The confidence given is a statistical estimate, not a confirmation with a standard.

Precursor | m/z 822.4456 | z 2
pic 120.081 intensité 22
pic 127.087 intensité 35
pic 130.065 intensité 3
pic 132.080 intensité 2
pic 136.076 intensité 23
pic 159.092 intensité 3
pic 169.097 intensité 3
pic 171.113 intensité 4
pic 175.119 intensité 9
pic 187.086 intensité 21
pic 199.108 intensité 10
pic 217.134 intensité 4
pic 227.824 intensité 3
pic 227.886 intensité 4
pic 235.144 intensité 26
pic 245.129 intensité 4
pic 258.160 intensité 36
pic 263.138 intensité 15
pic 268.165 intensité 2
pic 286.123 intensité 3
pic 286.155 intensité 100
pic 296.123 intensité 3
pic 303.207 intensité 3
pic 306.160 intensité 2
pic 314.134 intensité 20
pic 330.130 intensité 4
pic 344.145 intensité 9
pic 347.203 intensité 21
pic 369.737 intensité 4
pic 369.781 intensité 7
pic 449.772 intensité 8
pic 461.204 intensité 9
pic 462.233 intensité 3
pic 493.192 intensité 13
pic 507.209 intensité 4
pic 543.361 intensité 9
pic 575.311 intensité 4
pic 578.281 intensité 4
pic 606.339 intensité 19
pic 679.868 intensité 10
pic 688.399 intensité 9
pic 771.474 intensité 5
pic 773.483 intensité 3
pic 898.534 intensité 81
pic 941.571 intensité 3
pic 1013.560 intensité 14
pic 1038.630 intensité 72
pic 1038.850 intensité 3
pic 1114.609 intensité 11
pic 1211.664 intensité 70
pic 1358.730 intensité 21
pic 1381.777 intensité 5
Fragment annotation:
y1	175.119
y3	347.203
y4	462.233
y5	575.311
y6	688.399
y8	898.534
y8++	449.772
y9	1013.560
y10	1114.609
y11	1211.664
y11++	606.339
y12	1358.730
y12++	679.868
b2	286.155
a2	258.160
int PT-CO	171.113
int PT	199.108
int FP-CO	217.134
int FP	245.129
int PTD-H2O	296.123
int PTD	314.134
int FPTD	461.204
F immonium	120.081
W immonium	159.092
Likeliest peptide: VWFPTDPILLDTAR [99%]
Molecular formula: C78H118N18O21
Calculated monoisotopic mass: 1642.8719 Da
Matched intensity: 63%
Bonds covered: 10 of 13
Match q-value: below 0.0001
From protein: Nucleoside phosphorylase (CCNA_02349, A0A0H3C8U9)
Protein positions: 172-185
Measured neutral mass: 1642.877 Da

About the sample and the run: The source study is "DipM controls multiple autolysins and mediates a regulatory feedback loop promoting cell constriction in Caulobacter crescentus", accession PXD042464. Species: Caulobacter vibrioides. Conditions of this sample: strain: NA1000 derivative; material: cells; extract: anti-FLAG co-immunoprecipitation after formaldehyde crosslinking. The digesting enzyme was trypsin. MS instrument: Q Exactive Plus | fragmentation: HCD.